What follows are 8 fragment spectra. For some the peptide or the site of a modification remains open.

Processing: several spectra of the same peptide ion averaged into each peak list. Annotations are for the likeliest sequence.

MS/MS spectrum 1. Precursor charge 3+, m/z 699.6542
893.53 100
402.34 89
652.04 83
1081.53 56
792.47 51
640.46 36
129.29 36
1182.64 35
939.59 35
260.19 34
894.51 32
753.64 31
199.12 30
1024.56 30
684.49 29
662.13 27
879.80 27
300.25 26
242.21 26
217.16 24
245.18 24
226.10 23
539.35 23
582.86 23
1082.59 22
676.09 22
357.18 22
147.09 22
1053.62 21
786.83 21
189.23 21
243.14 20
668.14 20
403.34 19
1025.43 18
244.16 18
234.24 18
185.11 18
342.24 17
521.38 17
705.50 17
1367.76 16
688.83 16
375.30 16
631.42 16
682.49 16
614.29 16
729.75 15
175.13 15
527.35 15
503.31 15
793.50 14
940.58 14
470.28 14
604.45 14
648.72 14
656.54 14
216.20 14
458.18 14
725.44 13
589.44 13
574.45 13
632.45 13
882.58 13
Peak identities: 147.09 y1+ +K; 234.24 y2+ +S; 402.34 y4+ +PA; 539.35 y5+ +H; 640.46 y6+ +T; 753.64 y7+ +L; 882.58 y8+ +E; 939.59 y9+ +G; 1053.62 y10+ +N; 527.35 y10++; 1182.64 y11+ +E; 1367.76 y13+ +AN; 684.49 y13++; 652.04 y18+++; 260.19 b3+ +GSD; 503.31 b5+ +EN; 631.42 b6+ +Q; 729.75 b14++; 129.29 y1-H2O+; 216.20 y2-H2O+; 217.16 y2-NH3+; 521.38 y5-H2O+; 582.86 y11-H2O++; 242.21 b3-H2O+; 614.29 b6-NH3+; 403.34 y4+ isotope; 940.58 y9+ isotope
Best hit: GSDENQVANENGELTHPASK
Estimated confidence: very high
PTMs: none | Monoisotopic mass: 2095.9407 Da | Share of listed intensity explained: 46%

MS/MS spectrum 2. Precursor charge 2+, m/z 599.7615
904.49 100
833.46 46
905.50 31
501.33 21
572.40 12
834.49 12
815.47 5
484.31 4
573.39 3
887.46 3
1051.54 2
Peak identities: 501.33 y5+; 572.40 y6+ +A; 833.46 y9+ +SSS; 904.49 y10+ +A; 1051.54 y11+ +M(+15.99); 484.31 y5-NH3+; 815.47 y9-H2O+; 887.46 y10-NH3+; 573.39 y6+ isotope; 834.49 y9+ isotope; 905.50 y10+ isotope
Best hit: FM(+15.99)ASSSAGPGDR
Estimated confidence: high
PTMs: oxidation on M2 | Monoisotopic mass: 1197.5084 Da | Share of listed intensity explained: 100%

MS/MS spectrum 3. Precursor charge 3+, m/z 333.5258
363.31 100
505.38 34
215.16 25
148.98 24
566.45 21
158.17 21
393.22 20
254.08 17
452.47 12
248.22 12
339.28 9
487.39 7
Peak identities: 505.38 y5+; 393.22 b4+; 487.39 y5-H2O+; 363.31 y7-H2O++
Best hit: LAAHTITGSK
Estimated confidence: low

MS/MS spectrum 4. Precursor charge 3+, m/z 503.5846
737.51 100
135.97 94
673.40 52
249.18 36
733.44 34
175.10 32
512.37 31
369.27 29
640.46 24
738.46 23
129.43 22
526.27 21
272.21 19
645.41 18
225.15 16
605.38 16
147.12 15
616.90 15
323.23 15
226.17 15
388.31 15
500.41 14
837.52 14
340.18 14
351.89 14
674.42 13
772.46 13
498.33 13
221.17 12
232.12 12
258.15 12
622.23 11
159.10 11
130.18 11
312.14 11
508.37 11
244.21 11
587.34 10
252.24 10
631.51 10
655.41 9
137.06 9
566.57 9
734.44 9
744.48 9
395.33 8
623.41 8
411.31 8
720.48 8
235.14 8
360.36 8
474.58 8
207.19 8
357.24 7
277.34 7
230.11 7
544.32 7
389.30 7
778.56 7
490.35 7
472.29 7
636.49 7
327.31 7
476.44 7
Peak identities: 175.10 y1+ +R; 411.31 y3+ +VH; 512.37 y4+ +T; 640.46 y5+ +Q; 737.51 y6+ +P; 369.27 y6++; 225.15 b2+ +HS; 340.18 b3+ +D; 526.27 b4+ +W; 673.40 b5+ +F; 772.46 b6+ +V; 720.48 y6-NH3+; 360.36 y6-H2O++; 207.19 b2-H2O+; 490.35 b8-H2O++; 312.14 y2+ or a3+; 159.10 imm(W); 674.42 b5+ isotope; 738.46 y6+ isotope
Best hit: HSDWFVPQTVHR
Estimated confidence: very high
PTMs: none | Monoisotopic mass: 1507.7320 Da | Share of listed intensity explained: 41%

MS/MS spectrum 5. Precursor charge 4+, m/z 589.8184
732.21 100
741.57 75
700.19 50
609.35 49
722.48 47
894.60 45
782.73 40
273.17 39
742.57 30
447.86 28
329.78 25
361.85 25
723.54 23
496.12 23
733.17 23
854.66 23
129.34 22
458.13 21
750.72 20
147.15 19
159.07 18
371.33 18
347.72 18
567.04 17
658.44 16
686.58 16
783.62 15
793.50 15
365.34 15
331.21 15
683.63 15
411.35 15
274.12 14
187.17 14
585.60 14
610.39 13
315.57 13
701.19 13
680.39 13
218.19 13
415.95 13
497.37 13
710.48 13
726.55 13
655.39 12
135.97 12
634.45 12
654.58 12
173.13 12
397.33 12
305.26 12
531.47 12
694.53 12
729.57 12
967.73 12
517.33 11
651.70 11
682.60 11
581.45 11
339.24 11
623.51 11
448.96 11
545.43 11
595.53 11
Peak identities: 147.15 y1+ +K; 218.19 y2+ +A; 331.21 y3+ +L; 531.47 y5+ +AE; 741.57 y7+ +PL; 371.33 y7++; 854.66 y8+ +I; 967.73 y9+ +L; 581.45 y11++ +GH; 683.63 y13++ +GM(+15.99); 732.21 y14++ +P; 782.73 y15++ +T; 609.35 b6+; 305.26 b6++; 722.48 b7+ +L; 361.85 b7++; 793.50 b8+ +A; 397.33 b8++; 894.60 b9+ +T; 447.86 b9++; 686.58 b14-H2O++; 585.60 precursor-H2O++++; 610.39 b6+ isotope; 742.57 y7+ isotope
Best hit: GPHVAM(+15.99)LATPGM(+15.99)GHLIPLAELAK
Estimated confidence: very high
PTMs: oxidation on M6 and oxidation on M12 | Monoisotopic mass: 2355.2443 Da | Share of listed intensity explained: 50%

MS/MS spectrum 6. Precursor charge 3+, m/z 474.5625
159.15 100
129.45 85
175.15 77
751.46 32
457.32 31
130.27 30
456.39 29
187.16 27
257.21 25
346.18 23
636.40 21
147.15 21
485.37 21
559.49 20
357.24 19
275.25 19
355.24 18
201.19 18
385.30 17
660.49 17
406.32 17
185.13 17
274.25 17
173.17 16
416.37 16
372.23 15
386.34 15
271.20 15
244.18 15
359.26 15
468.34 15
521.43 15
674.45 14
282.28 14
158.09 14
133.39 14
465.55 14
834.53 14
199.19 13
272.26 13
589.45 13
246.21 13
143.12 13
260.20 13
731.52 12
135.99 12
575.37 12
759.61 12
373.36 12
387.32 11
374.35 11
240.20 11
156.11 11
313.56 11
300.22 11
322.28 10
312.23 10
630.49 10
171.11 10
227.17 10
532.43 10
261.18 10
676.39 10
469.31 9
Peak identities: 147.15 y1+ +K; 275.25 y2+ +K; 406.32 y3+ +M; 521.43 y4+ +D; 636.40 y5+ +D; 751.46 y6+ +D; 257.21 b2+ +KQ; 129.45 b2++; 372.23 b3+ +D; 485.37 b4+ +L; 240.20 b2-NH3+; 355.24 b3-NH3+; 468.34 b4-NH3+; 457.32 a4+; 159.15 imm(W)
Best hit: KQDLWDDDMKK
Estimated confidence: very high
PTMs: none | Monoisotopic mass: 1420.6657 Da | Share of listed intensity explained: 37%

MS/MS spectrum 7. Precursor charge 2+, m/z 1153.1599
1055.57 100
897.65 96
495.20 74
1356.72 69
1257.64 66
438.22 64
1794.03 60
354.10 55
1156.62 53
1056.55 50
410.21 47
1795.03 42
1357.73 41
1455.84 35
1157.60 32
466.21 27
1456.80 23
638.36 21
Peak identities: 1055.57 y10+; 1156.62 y11+ +T; 1257.64 y12+ +T; 1356.72 y13+ +V; 1455.84 y14+ +V; 1794.03 y18+; 897.65 y18++; 495.20 b6-NH3+; 1056.55 y10+ isotope; 1157.60 y11+ isotope; 1357.73 y13+ isotope; 1456.80 y14+ isotope; 1795.03 y18+ isotope
Best hit: GIGNGLPLGAVVTTPEIASVLAQK
Estimated confidence: high
PTMs: none | Monoisotopic mass: 2304.3053 Da | Share of listed intensity explained: 78%

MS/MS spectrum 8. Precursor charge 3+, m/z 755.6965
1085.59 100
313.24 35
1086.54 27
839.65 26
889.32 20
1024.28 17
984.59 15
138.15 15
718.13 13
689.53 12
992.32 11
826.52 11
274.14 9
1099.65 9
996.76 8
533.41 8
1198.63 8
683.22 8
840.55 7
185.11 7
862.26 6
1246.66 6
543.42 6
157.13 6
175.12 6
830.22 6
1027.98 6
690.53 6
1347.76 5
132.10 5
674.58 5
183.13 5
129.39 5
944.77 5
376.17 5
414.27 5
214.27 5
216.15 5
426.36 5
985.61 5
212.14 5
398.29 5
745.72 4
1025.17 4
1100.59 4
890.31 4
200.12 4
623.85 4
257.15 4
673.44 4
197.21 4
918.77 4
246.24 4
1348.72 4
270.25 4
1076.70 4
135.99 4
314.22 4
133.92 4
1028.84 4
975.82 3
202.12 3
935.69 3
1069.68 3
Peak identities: 175.12 y1+ +R; 533.41 y5+; 689.53 y7+ +GV; 826.52 y8+ +H; 984.59 y10+ +GT; 1099.65 y11+ +D; 1246.66 y12+ +F; 623.85 y12++; 1347.76 y13+ +T; 674.58 y13++; 839.65 y16++ +GLC(+57.02); 889.32 y17++ +V; 996.76 y19++ +SQ; 1076.70 y20++ +C(+57.02); 718.13 y20+++; 274.14 b2+ +IC(+57.02); 157.13 y1-H2O+; 270.25 y2-H2O+; 246.24 a2+; 690.53 y7+ isotope; 985.61 y10+ isotope; 1100.59 y11+ isotope; 1348.72 y13+ isotope
Best hit: IC(+57.02)SQVGLC(+57.02)TFDGTHGVSTGIR
Estimated confidence: very high
PTMs: carbamidomethylation on C2 and carbamidomethylation on C8 | Monoisotopic mass: 2264.0678 Da | Share of listed intensity explained: 34%

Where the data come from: The origin of the sample is Zea mays. Dissociation method: HCD. The fragment scans are low resolution (about ±0.5 m/z).